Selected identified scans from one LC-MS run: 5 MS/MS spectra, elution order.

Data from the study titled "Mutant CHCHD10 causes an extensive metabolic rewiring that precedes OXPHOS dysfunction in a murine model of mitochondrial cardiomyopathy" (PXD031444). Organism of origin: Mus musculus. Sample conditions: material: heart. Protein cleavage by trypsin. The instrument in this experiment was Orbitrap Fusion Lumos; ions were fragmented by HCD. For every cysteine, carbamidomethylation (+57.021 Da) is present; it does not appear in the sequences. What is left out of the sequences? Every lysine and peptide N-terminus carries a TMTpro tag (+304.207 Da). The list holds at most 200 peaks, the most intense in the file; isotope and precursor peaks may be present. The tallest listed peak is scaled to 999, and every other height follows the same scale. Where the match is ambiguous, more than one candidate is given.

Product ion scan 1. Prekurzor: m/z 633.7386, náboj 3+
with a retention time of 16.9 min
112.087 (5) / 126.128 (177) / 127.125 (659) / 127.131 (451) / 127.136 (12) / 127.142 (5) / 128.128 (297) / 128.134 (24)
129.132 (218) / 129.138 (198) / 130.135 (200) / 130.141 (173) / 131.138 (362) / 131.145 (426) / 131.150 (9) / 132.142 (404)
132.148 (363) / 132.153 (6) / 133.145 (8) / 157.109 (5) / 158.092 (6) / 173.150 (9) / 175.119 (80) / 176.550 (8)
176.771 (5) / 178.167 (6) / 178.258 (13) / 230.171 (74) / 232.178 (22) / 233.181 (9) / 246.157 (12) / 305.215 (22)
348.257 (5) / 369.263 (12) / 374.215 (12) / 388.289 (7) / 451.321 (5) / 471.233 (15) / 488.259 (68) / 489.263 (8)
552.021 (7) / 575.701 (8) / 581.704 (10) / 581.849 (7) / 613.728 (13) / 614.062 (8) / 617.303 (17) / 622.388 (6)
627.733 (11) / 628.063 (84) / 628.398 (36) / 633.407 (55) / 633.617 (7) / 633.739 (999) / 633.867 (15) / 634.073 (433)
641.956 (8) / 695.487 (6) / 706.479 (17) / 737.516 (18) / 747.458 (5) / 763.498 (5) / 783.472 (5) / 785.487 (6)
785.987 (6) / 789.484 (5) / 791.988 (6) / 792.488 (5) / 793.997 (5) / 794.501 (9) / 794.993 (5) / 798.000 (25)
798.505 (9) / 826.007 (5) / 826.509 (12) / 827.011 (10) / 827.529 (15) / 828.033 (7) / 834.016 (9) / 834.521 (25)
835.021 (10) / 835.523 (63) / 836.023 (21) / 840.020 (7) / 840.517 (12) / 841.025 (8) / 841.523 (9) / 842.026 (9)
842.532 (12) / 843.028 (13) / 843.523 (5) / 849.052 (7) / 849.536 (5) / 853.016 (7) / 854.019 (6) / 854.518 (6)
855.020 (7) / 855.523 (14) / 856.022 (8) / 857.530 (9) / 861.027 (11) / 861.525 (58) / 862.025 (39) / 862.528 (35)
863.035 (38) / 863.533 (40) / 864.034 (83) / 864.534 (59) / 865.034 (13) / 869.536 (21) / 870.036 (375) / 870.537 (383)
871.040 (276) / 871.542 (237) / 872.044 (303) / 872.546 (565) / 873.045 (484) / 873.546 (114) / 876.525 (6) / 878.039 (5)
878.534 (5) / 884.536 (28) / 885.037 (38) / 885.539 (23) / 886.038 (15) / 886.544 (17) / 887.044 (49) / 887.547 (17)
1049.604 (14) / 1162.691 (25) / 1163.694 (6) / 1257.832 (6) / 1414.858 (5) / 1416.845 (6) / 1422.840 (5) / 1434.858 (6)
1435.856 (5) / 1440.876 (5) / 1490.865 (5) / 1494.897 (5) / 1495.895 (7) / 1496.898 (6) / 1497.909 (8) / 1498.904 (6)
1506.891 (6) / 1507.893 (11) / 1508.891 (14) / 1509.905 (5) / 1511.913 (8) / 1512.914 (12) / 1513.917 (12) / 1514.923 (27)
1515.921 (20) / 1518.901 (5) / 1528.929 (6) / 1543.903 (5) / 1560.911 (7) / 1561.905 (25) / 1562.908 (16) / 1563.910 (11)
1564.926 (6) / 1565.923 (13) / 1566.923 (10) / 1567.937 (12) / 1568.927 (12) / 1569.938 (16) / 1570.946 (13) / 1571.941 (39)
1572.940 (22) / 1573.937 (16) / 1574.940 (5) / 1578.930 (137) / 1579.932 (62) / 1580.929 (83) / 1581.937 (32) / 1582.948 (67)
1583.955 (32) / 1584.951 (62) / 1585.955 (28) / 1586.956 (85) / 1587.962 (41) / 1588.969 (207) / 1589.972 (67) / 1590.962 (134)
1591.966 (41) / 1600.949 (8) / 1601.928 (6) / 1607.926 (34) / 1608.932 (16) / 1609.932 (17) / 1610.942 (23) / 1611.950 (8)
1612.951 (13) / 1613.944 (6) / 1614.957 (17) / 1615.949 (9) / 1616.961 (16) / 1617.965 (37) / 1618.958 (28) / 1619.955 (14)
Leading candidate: KLKENQAR
Match probability: 90%
Modified residues: only the fixed ones; Calculated mass: 1898.1883 Da; Bond coverage: 7 of 7; Protein: Myosin-6 (Myh6, Q02566); Taxon: Mus musculus
Annotation: 112.087 [imm(R-NH3)], 126.128 [tag reporter], 127.125 [tag reporter], 127.131 [tag reporter], 127.136 [tag reporter], 128.128 [tag reporter], 128.134 [tag reporter], 129.132 [tag reporter], 129.138 [tag reporter], 130.135 [tag reporter], 130.141 [tag reporter], 131.138 [tag reporter], 131.145 [tag reporter], 131.150 [tag reporter], 132.142 [tag reporter], 132.148 [tag reporter], 132.153 [tag reporter], 133.145 [tag reporter], 157.109 [y_1-H2O], 158.092 [y_1-NH3], 175.119 [y_1], 246.157 [y_2], 305.215 [tag ion], 369.263 [b_1 2+], 374.215 [y_3], 471.233 [y_4-NH3], 488.259 [y_4], 489.263 [y_4 iso1], 581.849 [y_7 2+], 617.303 [y_5], 627.733 [precursor-H2O 3+], 628.063 [precursor-NH3 3+], 628.398 [precursor-NH3 3+ iso1], 633.739 [precursor 3+], 634.073 [precursor 3+ iso1], 641.956 [b_3 2+], 706.479 [b_4 2+], 737.516 [b_1], 763.498 [b_5 2+], 827.529 [b_6 2+], 828.033 [b_6 2+ iso1], 1049.604 [y_6], 1162.691 [y_7], 1163.694 [y_7 iso1]

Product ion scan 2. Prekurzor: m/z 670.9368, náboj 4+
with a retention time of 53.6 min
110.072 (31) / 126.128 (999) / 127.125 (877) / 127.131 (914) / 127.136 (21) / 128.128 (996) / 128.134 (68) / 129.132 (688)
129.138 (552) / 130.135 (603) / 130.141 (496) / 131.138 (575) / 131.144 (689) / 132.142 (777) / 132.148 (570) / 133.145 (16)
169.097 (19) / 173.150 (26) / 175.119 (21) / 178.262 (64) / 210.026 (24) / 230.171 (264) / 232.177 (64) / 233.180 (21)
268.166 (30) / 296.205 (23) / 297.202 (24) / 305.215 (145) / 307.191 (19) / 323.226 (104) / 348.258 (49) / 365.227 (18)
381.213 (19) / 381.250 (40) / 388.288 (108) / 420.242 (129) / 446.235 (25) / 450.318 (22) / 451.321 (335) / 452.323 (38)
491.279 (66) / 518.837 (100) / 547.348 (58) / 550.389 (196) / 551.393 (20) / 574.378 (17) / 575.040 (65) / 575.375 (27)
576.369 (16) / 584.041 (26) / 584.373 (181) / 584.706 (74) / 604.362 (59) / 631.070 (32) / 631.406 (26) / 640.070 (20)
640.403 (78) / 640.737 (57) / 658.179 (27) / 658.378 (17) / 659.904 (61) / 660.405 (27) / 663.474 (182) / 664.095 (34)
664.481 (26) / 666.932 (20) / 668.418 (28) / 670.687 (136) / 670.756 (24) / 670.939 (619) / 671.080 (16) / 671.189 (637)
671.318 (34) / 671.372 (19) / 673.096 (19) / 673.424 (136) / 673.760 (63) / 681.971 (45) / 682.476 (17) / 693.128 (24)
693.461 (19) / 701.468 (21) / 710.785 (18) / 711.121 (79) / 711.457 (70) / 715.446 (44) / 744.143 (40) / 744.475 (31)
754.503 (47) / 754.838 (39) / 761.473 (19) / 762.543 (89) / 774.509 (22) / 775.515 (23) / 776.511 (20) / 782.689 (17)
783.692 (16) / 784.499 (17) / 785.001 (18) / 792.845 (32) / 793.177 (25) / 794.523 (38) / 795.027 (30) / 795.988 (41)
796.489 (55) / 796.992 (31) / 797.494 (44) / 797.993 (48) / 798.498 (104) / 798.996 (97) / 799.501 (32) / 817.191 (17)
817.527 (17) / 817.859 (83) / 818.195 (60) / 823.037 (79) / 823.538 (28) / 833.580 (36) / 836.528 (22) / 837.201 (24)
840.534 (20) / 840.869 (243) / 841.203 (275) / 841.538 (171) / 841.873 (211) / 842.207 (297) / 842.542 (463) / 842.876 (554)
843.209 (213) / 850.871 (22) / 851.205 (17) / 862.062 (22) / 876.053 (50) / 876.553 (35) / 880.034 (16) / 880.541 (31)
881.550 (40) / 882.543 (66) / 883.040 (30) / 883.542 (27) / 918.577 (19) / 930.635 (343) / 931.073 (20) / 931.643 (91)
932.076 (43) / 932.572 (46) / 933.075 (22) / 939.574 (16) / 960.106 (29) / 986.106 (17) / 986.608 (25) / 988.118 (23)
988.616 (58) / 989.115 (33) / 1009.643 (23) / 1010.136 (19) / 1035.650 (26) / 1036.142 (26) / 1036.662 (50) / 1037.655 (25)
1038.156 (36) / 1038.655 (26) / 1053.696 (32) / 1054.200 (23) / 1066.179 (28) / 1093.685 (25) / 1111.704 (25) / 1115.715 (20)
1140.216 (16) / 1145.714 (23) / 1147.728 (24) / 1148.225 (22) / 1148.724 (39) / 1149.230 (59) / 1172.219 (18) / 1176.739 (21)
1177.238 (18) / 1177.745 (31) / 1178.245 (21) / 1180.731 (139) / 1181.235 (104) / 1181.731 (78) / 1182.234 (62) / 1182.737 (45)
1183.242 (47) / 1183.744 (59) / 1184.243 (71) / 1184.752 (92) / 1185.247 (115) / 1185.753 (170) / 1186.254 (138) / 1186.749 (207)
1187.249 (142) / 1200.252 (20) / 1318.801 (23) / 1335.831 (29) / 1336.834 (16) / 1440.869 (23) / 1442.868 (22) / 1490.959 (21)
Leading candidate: DALKGPQKPAVLVK
Match probability: 99%
Modified residues: only the fixed ones; Calculated mass: 2679.7157 Da; Bond coverage: 12 of 13; Protein: Dihydroorotate dehydrogenase (quinone), mitochondrial (Dhodh, O35435); Taxon: Mus musculus
Annotation: 126.128 [tag reporter], 127.125 [tag reporter], 127.131 [tag reporter], 127.136 [tag reporter], 128.128 [tag reporter], 128.134 [tag reporter], 129.132 [tag reporter], 129.138 [tag reporter], 130.135 [tag reporter], 130.141 [tag reporter], 131.138 [tag reporter], 131.144 [tag reporter], 132.142 [tag reporter], 132.148 [tag reporter], 133.145 [tag reporter], 169.097 [internal PA], 268.166 [internal PAV], 305.215 [tag ion], 381.250 [internal PAVL], 420.242 [b_1], 451.321 [y_1], 452.323 [y_1 iso1], 491.279 [b_2], 518.837 [b_4 2+], 547.348 [b_5 2+], 550.389 [y_2], 551.393 [y_2 iso1], 576.369 [a_3], 584.373 [b_8 3+], 584.706 [b_8 3+ iso1], 604.362 [b_3], 640.403 [b_10 3+], 640.737 [b_10 3+ iso1], 659.904 [b_7 2+], 660.405 [b_7 2+ iso1], 663.474 [y_3], 664.481 [y_3 iso1], 670.939 [precursor 4+], 671.189 [precursor 4+ iso1], 673.424 [b_11 3+], 673.760 [b_11 3+ iso1], 681.971 [y_7 2+], 682.476 [y_7 2+ iso1], 693.128 [y_11 3+], 693.461 [y_11 3+ iso1], 711.121 [b_12 3+], 711.457 [b_12 3+ iso1], 715.446 [internal KGPQ], 744.143 [b_13 3+], 744.475 [b_13 3+ iso1], 754.503 [y_13 3+], 754.838 [y_13 3+ iso1], 762.543 [y_4], 794.523 [y_9 2+], 795.027 [y_9 2+ iso1], 823.037 [y_10 2+], 823.538 [y_10 2+ iso1], 833.580 [y_5], 876.053 [b_8 2+], 876.553 [b_8 2+ iso1], 930.635 [y_6], 931.643 [y_6 iso1], 960.106 [b_10 2+], 1009.643 [b_11 2+], 1010.136 [b_11 2+ iso1], 1036.662 [b_4], 1066.179 [b_12 2+], 1093.685 [b_5], 1115.715 [b_13 2+], 1318.801 [b_7]

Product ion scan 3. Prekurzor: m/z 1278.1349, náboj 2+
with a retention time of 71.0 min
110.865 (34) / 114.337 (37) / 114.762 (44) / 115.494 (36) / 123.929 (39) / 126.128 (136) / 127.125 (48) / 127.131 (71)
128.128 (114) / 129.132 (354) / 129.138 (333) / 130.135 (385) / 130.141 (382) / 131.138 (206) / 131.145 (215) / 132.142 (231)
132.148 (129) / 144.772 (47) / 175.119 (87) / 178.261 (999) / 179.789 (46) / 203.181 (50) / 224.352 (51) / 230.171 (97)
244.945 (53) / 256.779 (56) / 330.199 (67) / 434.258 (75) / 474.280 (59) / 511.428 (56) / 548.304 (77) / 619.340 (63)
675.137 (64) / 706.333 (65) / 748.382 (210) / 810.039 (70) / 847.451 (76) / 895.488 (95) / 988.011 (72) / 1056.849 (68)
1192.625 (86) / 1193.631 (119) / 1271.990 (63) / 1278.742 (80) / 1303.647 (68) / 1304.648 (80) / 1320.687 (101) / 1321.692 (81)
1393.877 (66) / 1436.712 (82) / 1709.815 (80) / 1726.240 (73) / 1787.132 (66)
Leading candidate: ENAEVSWDQPAEGLHNWIR
Match probability: 99%
Modified residues: only the fixed ones; Calculated mass: 2554.2525 Da; Bond coverage: 10 of 18; Protein: Mitochondrial 10-formyltetrahydrofolate dehydrogenase (Aldh1l2, Q8K009); Taxon: Mus musculus
Annotation: 126.128 [tag reporter], 127.125 [tag reporter], 127.131 [tag reporter], 128.128 [tag reporter], 129.132 [tag reporter], 129.138 [tag reporter], 130.135 [tag reporter], 130.141 [tag reporter], 131.138 [tag reporter], 131.145 [tag reporter], 132.142 [tag reporter], 132.148 [tag reporter], 175.119 [y_1], 434.258 [b_1], 474.280 [y_3], 548.304 [b_2], 619.340 [b_3], 748.382 [b_4], 847.451 [b_5], 895.488 [y_7], 1192.625 [y_10], 1193.631 [y_10 iso1], 1303.647 [y_11-NH3], 1304.648 [y_11-NH3 iso1], 1320.687 [y_11], 1321.692 [y_11 iso1]

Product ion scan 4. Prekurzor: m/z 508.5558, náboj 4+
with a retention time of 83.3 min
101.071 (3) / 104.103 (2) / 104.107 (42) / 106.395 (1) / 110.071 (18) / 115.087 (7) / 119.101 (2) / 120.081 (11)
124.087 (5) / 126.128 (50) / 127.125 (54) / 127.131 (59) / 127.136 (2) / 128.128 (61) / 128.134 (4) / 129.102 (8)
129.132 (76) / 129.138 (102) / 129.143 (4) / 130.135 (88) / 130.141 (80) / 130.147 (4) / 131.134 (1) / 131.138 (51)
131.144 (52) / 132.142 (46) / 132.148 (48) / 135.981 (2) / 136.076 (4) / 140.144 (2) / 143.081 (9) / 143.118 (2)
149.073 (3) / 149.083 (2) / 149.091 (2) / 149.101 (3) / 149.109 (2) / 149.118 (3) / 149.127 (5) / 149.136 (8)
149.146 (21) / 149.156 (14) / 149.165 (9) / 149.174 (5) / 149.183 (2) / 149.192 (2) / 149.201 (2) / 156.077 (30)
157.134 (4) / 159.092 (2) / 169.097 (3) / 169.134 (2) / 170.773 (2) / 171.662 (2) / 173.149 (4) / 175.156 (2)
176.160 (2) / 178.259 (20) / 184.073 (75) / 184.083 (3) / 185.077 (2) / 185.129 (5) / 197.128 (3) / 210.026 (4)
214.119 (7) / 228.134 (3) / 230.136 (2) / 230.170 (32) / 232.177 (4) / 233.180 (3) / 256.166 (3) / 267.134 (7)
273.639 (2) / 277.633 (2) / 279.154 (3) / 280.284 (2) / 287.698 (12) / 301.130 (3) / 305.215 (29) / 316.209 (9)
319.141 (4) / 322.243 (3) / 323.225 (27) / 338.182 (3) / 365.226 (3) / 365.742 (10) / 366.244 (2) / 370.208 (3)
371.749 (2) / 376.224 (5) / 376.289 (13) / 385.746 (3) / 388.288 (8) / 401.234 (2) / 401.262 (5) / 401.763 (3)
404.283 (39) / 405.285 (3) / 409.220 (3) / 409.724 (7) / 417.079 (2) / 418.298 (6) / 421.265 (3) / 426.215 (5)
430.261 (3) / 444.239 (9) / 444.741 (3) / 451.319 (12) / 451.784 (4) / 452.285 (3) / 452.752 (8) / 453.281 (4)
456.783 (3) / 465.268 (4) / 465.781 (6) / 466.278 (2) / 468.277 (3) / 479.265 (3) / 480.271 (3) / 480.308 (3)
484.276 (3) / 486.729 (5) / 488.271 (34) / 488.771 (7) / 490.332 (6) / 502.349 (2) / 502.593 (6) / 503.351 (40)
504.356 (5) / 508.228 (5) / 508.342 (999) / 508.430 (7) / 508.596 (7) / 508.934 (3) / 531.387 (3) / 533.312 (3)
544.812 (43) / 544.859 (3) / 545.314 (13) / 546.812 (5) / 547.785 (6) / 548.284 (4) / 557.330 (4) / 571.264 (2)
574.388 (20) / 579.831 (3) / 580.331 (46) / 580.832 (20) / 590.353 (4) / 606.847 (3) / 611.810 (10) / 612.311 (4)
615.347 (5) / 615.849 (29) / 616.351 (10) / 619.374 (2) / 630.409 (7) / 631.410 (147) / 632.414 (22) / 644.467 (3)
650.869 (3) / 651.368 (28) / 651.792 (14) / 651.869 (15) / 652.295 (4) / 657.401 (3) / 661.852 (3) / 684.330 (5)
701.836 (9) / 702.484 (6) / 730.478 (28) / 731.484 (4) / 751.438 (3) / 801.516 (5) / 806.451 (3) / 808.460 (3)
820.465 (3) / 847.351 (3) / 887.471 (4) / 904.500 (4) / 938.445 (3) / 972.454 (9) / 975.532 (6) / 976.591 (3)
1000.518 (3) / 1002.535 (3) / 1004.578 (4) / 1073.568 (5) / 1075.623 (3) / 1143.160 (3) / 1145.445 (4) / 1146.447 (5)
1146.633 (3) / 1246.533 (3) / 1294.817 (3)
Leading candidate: VVAGVATALGHKYH
Match probability: 99%
Modified residues: only the fixed ones; Calculated mass: 2030.1922 Da; Bond coverage: 9 of 13; Protein: Beta-globin (Hbbt1, A8DUP7); Taxon: Mus musculus
Annotation: 110.071 [imm(H)], 126.128 [tag reporter], 127.125 [tag reporter], 127.131 [tag reporter], 127.136 [tag reporter], 128.128 [tag reporter], 128.134 [tag reporter], 129.132 [tag reporter], 129.138 [tag reporter], 129.143 [tag reporter], 130.135 [tag reporter], 130.141 [tag reporter], 130.147 [tag reporter], 131.134 [tag reporter], 131.138 [tag reporter], 131.144 [tag reporter], 132.142 [tag reporter], 132.148 [tag reporter], 136.076 [imm(Y)], 156.077 [y_1], 228.134 [internal VAG], 301.130 [y_2-H2O], 305.215 [tag ion], 319.141 [y_2], 376.224 [y_3 2+], 376.289 [a_1], 404.283 [b_1], 405.285 [b_1 iso1], 503.351 [b_2], 504.356 [b_2 iso1], 574.388 [b_3], 606.847 [y_8-H2O 2+], 615.849 [y_8 2+], 616.351 [y_8 2+ iso1], 631.410 [b_4], 632.414 [b_4 iso1], 651.368 [y_9 2+], 651.869 [y_9 2+ iso1], 702.484 [a_5], 730.478 [b_5], 731.484 [b_5 iso1], 751.438 [y_3], 801.516 [b_6]

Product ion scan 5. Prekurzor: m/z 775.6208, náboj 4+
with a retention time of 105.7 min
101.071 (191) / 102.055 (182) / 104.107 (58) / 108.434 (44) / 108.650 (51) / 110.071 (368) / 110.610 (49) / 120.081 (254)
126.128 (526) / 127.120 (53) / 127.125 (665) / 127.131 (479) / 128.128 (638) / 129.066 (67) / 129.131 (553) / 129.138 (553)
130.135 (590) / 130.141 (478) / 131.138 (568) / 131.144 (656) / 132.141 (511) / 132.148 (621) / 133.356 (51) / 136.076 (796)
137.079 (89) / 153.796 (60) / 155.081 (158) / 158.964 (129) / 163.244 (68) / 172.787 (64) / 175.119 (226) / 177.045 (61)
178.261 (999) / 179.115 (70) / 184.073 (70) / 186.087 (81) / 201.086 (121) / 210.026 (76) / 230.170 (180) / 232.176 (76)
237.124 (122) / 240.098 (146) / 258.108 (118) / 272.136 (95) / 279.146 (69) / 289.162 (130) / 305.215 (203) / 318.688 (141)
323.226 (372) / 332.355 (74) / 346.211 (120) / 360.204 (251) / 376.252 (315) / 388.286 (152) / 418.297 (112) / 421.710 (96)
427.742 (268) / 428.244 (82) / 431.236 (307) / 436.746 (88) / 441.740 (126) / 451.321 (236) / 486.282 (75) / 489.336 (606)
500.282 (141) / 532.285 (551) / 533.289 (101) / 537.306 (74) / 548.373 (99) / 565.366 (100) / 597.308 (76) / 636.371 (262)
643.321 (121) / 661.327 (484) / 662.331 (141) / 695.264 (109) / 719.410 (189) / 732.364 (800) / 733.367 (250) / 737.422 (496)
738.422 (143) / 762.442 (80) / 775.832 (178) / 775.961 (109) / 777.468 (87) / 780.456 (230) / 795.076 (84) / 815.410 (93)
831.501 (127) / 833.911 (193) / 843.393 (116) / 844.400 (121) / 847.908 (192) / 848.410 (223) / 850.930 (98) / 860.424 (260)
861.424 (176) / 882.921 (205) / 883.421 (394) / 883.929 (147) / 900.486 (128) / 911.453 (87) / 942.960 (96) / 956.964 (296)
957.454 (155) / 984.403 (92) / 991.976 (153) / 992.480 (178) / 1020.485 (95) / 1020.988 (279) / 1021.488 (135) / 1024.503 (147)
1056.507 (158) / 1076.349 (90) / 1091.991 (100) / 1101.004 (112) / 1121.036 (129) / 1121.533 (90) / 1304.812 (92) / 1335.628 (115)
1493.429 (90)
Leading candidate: AIM(ox)TYVSCFYHAFAGAEQAETAANR
Match probability: 99%
Modified residues: oxidation on M3; Calculated mass: 3098.4551 Da; Bond coverage: 15 of 24
Annotation: 101.071 [imm(Q)], 102.055 [imm(E)], 110.071 [imm(H)], 120.081 [imm(F)], 126.128 [tag reporter], 127.120 [tag reporter], 127.125 [tag reporter], 127.131 [tag reporter], 128.128 [tag reporter], 129.066 [internal AG], 129.131 [tag reporter], 129.138 [tag reporter], 130.135 [tag reporter], 130.141 [tag reporter], 131.138 [tag reporter], 131.144 [tag reporter], 132.141 [tag reporter], 132.148 [tag reporter], 136.076 [imm(Y)], 137.079 [imm(Y) iso1], 175.119 [y_1], 186.087 [internal AN], 201.086 [internal AE], 240.098 [internal EQ-H2O], 258.108 [internal EQ], 272.136 [y_2-NH3], 289.162 [y_2], 305.215 [tag ion], 376.252 [b_1], 421.710 [y_8-H2O 2+], 431.236 [y_4], 489.336 [b_2], 532.285 [y_5], 533.289 [y_5 iso1], 636.371 [b_3], 643.321 [y_6-H2O], 661.327 [y_6], 662.331 [y_6 iso1], 719.410 [b_4-H2O], 732.364 [y_7], 733.367 [y_7 iso1], 737.422 [b_4], 738.422 [b_4 iso1], 843.393 [y_8-NH3], 844.400 [y_8-NH3 iso1], 860.424 [y_8], 861.424 [y_8 iso1], 882.921 [b_12 2+], 883.421 [b_12 2+ iso1], 883.929 [b_12 2+ iso2], 900.486 [b_5], 991.976 [b_14 2+], 992.480 [b_14 2+ iso1], 1020.485 [b_15 2+], 1091.991 [y_20-NH3 2+], 1335.628 [y_13]